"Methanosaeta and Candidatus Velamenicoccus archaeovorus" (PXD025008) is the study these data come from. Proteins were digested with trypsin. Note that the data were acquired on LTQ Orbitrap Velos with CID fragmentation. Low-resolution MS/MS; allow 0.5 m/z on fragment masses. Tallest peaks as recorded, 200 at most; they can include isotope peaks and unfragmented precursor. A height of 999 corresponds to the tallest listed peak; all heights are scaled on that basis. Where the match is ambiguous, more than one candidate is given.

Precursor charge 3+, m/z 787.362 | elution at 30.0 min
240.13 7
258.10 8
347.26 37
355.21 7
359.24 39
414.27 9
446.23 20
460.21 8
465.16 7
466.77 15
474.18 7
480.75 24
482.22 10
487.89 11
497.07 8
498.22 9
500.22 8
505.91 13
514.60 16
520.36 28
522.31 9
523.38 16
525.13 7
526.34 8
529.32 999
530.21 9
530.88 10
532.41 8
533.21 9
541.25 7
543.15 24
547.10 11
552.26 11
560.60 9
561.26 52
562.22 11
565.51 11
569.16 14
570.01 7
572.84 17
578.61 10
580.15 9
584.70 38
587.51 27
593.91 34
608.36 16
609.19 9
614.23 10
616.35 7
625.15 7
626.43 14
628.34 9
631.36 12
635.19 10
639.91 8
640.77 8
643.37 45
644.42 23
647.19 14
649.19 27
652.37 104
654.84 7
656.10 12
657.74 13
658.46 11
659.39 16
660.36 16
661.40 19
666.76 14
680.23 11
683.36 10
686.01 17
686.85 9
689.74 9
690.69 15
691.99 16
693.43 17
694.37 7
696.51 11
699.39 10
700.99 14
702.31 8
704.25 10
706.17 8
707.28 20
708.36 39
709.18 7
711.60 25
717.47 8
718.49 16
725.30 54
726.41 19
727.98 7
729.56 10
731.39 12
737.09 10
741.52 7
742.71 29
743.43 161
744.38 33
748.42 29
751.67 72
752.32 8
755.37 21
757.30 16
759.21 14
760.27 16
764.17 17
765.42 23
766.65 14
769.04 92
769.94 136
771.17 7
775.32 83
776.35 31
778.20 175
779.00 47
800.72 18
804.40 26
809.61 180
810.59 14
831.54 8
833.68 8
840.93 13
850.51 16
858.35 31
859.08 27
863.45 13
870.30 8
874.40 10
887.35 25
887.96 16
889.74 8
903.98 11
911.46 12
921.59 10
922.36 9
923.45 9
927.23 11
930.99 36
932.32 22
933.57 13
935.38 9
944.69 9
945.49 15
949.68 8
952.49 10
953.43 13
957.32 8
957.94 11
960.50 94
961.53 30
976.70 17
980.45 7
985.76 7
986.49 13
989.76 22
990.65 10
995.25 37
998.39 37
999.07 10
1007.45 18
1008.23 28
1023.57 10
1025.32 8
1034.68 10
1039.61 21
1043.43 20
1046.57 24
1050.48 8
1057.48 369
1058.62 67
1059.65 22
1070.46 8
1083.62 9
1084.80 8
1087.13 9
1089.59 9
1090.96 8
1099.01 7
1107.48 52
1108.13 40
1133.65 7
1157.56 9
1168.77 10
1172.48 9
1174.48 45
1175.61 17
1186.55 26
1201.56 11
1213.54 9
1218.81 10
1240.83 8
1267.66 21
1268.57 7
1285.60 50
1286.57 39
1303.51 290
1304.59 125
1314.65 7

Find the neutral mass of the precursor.
2359.064 Da, i.e. (m/z − 1.00728) × 3.

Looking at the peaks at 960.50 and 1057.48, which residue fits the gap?
The gap is 96.98, which matches proline (P), residue mass 97.05.

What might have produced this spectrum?
EIEQSGVDSTQEPPDSNTVAEK - confident, 99%

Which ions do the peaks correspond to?
347.26 = y3 +AEK; 748.42 = y7; 960.50 = y9 +PD; 480.75 = y9++; 1057.48 = y10 +P; 1186.55 = y11 +E; 593.91 = y11++; 708.36 = y13++ +TQ; 809.61 = y15++ +DS; 859.08 = y16++ +V; 887.35 = y17++ +G; 930.99 = y18++ +S; 858.35 = b8; 1046.57 = b10 +ST; 1174.48 = b11 +Q; 1303.51 = b12 +E; 652.37 = b12++; 725.30 = b7-H2O; 998.39 = b19-H2O++; 529.32 = y10++ or y5-H2O; 743.43 = b7 or y14-NH3++; 726.41 = b7-H2O isotope; 961.53 = y9 isotope; 1058.62 = y10 isotope; 1175.61 = b11 isotope; 1304.59 = b12 isotope

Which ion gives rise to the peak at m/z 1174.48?
Ion b11 is the peak at m/z 1174.48: the first 11 residues (EIEQSGVDSTQ), charge 1+.

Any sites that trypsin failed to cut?
Count: 0.

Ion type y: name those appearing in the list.
y3, y7, y9, y10, y11, y13, y15, y16, y17 and y18.

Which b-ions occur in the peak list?
b8, b10, b11 and b12.